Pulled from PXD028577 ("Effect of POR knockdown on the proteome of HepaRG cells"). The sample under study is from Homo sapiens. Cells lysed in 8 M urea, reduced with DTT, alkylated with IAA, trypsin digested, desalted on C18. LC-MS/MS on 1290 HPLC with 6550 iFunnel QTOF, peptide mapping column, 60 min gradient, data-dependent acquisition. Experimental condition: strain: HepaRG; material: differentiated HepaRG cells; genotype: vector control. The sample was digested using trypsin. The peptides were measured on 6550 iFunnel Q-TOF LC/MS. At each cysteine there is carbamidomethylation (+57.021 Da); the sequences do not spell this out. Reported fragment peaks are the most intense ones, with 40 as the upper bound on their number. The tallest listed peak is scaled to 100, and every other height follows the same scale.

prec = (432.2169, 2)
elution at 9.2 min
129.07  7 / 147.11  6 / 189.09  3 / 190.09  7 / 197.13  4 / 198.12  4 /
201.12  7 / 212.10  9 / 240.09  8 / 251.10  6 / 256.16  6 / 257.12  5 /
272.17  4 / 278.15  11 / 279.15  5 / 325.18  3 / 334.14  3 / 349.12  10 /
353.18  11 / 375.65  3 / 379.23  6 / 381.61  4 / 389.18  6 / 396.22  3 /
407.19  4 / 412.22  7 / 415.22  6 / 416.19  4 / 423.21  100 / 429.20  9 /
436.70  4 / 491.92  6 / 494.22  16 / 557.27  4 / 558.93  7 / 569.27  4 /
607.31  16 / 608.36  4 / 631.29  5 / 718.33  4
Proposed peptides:
  QQLSEMK: 99%
Modifications: none
Theoretical neutral mass: 862.4219 Da
Intensity explained: 57%
Bonds covered: 5 of 6
Source protein: Ribosome-binding protein 1 (RRBP1, Q9P2E9)
Position in protein: 1256-1262
Peak labels: 423.21 is precursor-H2O++ | 494.22 is y4 | 607.31 is y5 | 278.15 is y2 | 353.18 is b3-NH3 | 240.09 is b2-NH3 | 201.12 is internal LS | 389.18 is y3-H2O | 147.11 is y1 | 257.12 is b2 | 718.33 is y6-NH3 | 407.19 is y3